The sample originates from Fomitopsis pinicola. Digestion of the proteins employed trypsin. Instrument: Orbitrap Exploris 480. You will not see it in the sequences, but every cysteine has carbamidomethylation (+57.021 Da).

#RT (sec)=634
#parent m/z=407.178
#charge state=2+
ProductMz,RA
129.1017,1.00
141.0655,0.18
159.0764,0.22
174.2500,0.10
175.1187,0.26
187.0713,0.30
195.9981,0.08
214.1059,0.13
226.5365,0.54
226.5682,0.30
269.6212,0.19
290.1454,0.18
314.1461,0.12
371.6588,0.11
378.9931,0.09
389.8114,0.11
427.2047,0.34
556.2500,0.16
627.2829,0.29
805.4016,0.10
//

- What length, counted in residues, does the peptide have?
  7 residues in total.

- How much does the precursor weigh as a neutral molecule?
  812.341 Da, from (m/z − 1.00728) × 2.

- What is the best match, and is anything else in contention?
  ADAEHDR
Match confidence: 99%

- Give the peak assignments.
  a2 159.0764
y1 175.1187
b2 187.0713
y4-H2O^2 269.6212
y2 290.1454
y5^2 314.1461
y6^2 371.6588
y3 427.2047
y4 556.2500
y5 627.2829

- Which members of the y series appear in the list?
  y1, y2, y3, y4, y5 and y6.